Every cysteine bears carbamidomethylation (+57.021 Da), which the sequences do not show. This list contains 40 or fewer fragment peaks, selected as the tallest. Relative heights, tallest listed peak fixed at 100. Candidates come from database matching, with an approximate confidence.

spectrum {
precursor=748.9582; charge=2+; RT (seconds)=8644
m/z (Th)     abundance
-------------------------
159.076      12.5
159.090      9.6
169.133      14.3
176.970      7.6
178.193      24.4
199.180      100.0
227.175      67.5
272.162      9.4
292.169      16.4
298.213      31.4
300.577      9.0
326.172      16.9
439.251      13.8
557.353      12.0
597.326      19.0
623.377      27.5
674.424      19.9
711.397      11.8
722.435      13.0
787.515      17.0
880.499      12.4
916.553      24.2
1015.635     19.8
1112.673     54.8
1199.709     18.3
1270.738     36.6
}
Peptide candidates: no confident match

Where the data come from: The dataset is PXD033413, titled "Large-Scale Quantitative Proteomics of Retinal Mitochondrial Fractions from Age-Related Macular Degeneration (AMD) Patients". Taxon: Homo sapiens. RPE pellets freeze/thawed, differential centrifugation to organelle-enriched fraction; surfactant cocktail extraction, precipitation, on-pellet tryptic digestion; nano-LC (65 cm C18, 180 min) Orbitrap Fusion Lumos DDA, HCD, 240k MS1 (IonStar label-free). The sample: material: retinal pigment epithelium, organelle-enriched fraction; clinical group: early AMD (Minnesota Grading System stage 2). The sample was digested using trypsin. Spectra were acquired on Orbitrap Fusion Lumos.